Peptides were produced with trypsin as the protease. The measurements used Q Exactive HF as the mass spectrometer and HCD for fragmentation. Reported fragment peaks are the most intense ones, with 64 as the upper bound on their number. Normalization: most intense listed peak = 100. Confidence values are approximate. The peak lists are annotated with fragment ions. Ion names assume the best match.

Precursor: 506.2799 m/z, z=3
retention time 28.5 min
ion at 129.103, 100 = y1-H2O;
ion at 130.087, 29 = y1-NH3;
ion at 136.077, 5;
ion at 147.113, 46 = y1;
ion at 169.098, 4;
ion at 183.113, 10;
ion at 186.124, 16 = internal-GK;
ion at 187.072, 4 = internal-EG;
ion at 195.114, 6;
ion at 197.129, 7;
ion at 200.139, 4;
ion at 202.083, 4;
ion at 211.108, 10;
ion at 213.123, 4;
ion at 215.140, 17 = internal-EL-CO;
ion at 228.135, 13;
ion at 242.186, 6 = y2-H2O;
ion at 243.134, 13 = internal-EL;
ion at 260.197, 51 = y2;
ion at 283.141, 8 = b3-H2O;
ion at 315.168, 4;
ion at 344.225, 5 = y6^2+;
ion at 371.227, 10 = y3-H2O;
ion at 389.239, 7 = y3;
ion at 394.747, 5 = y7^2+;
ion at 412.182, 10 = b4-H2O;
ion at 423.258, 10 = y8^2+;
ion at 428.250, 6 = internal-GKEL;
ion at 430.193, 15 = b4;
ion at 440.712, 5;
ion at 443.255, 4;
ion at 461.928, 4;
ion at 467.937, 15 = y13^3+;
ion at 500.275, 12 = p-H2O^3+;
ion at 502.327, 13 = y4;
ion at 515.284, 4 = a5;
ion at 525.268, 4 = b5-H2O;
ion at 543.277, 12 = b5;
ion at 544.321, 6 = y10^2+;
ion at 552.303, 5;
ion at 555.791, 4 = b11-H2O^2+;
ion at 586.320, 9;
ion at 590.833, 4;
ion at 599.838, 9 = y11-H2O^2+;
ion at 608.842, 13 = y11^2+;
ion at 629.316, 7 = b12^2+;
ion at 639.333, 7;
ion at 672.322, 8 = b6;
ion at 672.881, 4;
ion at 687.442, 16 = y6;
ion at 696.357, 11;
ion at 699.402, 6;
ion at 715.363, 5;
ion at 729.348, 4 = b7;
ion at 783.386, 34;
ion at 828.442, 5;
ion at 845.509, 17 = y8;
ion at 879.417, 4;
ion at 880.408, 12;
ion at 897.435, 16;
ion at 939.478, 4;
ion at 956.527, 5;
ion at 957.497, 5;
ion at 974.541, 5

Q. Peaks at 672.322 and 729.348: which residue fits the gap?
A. The residue mass of glycine (G) is 57.021, which matches the gap of 57.026.

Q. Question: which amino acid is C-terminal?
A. K (lysine).

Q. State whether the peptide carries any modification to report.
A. No modifications to list.

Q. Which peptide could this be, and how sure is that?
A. DGKELEGTGKLEIK (very strong)
Probably mixed in: LNSGSYELK [z=2] - b2 228.14, b3 315.17, y4 552.30, y5 639.33, y6 696.36, y7 783.39, y8 897.44